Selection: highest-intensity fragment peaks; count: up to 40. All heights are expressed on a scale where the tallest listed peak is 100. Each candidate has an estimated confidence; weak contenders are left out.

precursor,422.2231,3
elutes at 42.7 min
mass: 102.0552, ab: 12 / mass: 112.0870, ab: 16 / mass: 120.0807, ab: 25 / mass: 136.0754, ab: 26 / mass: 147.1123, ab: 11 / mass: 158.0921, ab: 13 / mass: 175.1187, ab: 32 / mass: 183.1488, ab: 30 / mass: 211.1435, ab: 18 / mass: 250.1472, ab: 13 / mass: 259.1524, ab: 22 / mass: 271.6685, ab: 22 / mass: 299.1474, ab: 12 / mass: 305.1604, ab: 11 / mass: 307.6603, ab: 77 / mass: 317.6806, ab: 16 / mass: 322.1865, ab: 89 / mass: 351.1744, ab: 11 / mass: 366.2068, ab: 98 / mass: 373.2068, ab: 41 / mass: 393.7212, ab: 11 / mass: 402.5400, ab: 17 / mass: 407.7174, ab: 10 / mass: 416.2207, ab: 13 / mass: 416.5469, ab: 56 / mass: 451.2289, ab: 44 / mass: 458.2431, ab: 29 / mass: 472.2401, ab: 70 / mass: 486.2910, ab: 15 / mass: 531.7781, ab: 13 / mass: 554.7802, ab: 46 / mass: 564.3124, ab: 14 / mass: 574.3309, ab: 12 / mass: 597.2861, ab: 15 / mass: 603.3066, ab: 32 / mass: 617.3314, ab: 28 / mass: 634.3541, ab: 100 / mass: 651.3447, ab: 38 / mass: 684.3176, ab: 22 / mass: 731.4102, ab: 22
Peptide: RWRDSLEFR (99%)
Backbone bonds with an ion: 7 of 8
Protein match: Alpha-1-antichymotrypsin (SERPINA3, P01011)
Protein's organism: Homo sapiens
Peak assignments:
- 102.0552: imm E
- 112.0870: imm R-NH3
- 120.0807: imm F
- 158.0921: y1-NH3
- 175.1187: y1
- 250.1472: b3^2
- 299.1474: b4-NH3^2
- 305.1604: y2-NH3
- 307.6603: b4^2
- 322.1865: y2
- 351.1744: b5^2
- 407.7174: b6^2
- 416.2207: parent-H2O^3
- 416.5469: parent-NH3^3
- 451.2289: y3
- 472.2401: b7^2
- 554.7802: y8^2
- 564.3124: y4
- 597.2861: b4-NH3
- 651.3447: y5
- 684.3176: b5-NH3

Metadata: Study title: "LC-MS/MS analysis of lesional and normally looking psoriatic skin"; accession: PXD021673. The sample is from Homo sapiens. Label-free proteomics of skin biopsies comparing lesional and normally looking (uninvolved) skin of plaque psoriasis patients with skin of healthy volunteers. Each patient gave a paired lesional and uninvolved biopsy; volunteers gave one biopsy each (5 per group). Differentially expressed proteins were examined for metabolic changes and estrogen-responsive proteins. Experimental condition: material: healthy skin; clinical group: healthy volunteer. Peptides were produced with trypsin as the protease. MS instrument: Q Exactive | fragmentation: HCD.